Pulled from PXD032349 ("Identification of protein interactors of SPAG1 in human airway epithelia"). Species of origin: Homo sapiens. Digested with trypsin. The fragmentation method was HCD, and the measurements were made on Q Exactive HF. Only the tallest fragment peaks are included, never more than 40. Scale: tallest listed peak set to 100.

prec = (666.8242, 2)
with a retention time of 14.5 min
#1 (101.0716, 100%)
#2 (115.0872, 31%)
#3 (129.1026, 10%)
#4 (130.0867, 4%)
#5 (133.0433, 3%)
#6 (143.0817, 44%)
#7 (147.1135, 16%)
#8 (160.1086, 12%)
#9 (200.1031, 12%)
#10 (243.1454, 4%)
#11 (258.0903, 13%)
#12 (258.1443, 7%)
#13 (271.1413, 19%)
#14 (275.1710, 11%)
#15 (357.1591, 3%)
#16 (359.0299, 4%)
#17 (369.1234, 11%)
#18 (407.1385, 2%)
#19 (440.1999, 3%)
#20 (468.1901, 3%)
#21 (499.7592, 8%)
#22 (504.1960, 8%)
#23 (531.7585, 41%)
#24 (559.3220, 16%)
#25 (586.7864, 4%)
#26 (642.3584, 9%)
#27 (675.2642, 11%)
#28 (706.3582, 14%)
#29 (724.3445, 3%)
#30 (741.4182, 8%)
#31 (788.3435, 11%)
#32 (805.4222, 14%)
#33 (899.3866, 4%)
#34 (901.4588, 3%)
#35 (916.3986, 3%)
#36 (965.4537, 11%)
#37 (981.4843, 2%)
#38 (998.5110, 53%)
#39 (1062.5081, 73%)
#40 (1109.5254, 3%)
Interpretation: AAQPC[Carbamidomethyl]VM[Oxidation]GNIQK
Estimated probability: 0.99
Not ruled out: nothing close
Modified residues: carbamidomethylation on C5 and oxidation on M7
Matched intensity: 88%
Bond coverage: 8 of 11
Protein: Sperm-associated antigen 1 (SPAG1, Q07617)
Location: 376-387
Stretches of unproven order: G8-I10
Fragment ions: 101.0716 = Q immonium, 115.0872 = a2, 129.1026 = y1-H2O, 130.0867 = y1-NH3, 133.0433 = C(cam) immonium, 143.0817 = b2, 147.1135 = y1, 200.1031 = internal-AQ, 243.1454 = a3, 258.0903 = internal-PC[Carbamidomethyl], 258.1443 = y2-NH3, 271.1413 = b3, 275.1710 = y2, 357.1591 = internal-PC[Carbamidomethyl]V, 499.7592 = y9-CH4SO^2, 504.1960 = internal-PC[Carbamidomethyl]VM[Oxidation], 531.7585 = y9^2, 559.3220 = y5, 642.3584 = y6-CH4SO, 675.2642 = internal-PC[Carbamidomethyl]VM[Oxidation]GN, 706.3582 = y6, 805.4222 = y7, 901.4588 = y8-CH4SO, 965.4537 = y8, 998.5110 = y9-CH4SO, 1062.5081 = y9